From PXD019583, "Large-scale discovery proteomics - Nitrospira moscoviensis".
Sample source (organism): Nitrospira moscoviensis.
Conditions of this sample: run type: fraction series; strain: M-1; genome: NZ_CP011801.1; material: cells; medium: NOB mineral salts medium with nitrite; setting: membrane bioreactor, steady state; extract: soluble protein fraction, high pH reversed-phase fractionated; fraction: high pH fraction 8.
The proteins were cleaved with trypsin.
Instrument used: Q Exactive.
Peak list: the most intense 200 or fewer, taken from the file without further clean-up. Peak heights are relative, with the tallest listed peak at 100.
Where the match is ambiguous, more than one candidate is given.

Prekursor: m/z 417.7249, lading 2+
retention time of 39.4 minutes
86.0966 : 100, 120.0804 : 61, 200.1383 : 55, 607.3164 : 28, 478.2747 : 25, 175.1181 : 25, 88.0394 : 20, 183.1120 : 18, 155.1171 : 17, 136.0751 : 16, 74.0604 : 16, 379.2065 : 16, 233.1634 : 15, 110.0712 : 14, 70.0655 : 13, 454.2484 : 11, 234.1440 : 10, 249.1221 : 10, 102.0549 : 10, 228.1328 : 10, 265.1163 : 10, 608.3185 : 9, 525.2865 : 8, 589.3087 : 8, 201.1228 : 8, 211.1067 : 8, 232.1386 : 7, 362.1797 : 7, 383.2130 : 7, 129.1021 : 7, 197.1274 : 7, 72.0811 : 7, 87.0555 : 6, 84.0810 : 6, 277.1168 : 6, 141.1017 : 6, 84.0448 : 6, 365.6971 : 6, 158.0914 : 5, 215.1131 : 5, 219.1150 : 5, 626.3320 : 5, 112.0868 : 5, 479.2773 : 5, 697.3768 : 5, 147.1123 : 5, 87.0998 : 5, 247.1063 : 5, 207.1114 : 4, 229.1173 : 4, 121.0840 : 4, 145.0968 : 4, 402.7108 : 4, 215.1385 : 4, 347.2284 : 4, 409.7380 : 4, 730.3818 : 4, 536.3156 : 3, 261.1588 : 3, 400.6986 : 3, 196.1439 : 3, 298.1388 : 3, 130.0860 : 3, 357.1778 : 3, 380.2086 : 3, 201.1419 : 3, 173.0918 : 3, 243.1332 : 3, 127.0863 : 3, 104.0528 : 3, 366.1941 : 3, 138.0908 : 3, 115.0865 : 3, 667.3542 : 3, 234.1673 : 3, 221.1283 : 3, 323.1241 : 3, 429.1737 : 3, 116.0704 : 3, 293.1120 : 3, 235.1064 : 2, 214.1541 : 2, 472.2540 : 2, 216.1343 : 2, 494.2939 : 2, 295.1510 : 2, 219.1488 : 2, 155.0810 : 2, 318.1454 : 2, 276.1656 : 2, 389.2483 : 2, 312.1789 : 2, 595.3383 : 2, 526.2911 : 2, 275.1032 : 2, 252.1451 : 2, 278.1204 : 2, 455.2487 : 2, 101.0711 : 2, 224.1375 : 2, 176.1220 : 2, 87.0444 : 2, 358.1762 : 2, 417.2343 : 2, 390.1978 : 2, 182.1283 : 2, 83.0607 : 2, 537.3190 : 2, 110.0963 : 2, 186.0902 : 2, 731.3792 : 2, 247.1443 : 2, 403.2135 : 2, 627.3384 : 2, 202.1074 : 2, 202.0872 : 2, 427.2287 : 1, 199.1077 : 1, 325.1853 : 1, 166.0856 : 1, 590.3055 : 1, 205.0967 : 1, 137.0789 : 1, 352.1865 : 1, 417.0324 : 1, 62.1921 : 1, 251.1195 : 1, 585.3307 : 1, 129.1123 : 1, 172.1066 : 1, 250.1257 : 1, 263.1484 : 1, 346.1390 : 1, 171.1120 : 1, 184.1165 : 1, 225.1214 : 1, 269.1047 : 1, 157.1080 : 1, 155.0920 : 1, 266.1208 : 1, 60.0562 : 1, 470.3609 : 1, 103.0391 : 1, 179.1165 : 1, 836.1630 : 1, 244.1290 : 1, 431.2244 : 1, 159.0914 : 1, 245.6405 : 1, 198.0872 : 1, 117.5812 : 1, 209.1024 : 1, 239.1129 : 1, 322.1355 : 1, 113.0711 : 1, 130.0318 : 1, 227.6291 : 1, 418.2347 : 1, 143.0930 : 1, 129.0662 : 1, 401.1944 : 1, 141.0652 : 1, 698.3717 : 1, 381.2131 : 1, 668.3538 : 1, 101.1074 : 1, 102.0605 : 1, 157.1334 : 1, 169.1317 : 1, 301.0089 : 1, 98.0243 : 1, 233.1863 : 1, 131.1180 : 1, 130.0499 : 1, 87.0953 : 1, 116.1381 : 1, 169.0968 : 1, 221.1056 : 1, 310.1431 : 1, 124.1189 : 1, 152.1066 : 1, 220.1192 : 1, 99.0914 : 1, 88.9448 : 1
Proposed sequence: NLEVFGR 99%
Modifications: none
Elemental formula: C37H59N11O11
Calculated monoisotopic mass: 833.4396 Da
Precursor mass error: -5.2 ppm
Intensity explained: 49%
Protein: C-methyltransferase (NITMOv2_3502, A0A0K2GGB2)
Protein positions: 140-146
Organism: Nitrospira moscoviensis
Residues whose order the peaks leave open: N1-L2
Peak annotations:
imm V: 72.08
imm E-H2O: 84.04
imm L/I: 86.10
a1: 87.06
imm E: 102.05
imm R-NH3: 112.09
imm F: 120.08
imm F M+1: 121.08
imm R: 129.11
y1-H2O: 157.11
y1-NH3: 158.09
y1: 175.12
y1 M+1: 176.12
a2: 200.14
internal EV-CO: 201.12
a2 M+1: 201.14
internal FG: 205.10
b2-NH3: 211.11
y2-NH3: 215.11
internal LE-CO: 215.14
internal VF-CO: 219.15
internal LE-H2O: 225.12
b2: 228.13
internal EV: 229.12
y2: 232.14
internal LE: 243.13
internal VF: 247.14
y6-NH3++: 352.19
b3: 357.18
y3-NH3: 362.18
y3: 379.21
y3 M+1: 380.21
y3 M+2: 381.21
y4: 478.27
y4 M+1: 479.28
y5-H2O: 589.31
y5: 607.32
y5 M+1: 608.32